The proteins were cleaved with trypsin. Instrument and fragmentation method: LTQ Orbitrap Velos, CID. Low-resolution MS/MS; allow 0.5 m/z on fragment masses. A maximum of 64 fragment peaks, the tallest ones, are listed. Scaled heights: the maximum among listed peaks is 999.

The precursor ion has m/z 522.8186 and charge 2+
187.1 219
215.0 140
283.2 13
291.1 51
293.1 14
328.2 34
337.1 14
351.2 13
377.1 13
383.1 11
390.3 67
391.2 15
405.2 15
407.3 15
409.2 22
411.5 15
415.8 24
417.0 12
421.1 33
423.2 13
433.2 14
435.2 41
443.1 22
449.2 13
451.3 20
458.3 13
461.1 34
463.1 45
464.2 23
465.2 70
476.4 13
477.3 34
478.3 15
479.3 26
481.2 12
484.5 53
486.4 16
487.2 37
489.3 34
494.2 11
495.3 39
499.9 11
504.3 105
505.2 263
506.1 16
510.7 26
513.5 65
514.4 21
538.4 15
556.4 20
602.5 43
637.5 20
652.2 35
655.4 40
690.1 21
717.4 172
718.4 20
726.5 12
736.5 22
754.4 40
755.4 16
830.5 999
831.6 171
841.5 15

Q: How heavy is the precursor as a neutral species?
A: 1043.623 Da, obtained as 2 × (m/z − 1.00728).

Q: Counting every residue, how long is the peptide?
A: Residue count: 10.

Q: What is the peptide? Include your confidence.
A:
  TILDLVVSGK (0.99)

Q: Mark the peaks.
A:
291.1: y3
390.3: y4
489.3: y5
602.5: y6
717.4: y7
830.5: y8
415.8: y8 2+
215.0: b2
328.2: b3
556.4: b5
655.4: b6
754.4: b7
736.5: b7-H2O
187.1: a2 or y2-NH3
391.2: y4 13C
718.4: y7 13C
755.4: b7 13C
831.6: y8 13C

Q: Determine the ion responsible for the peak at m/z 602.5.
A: Ion: y6. m/z: 602.5. Corresponds to the last 6 residues (LVVSGK), charge 1+.

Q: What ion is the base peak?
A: The m/z 830.5 peak is y8, meaning the last 8 residues (LDLVVSGK), charge 1+.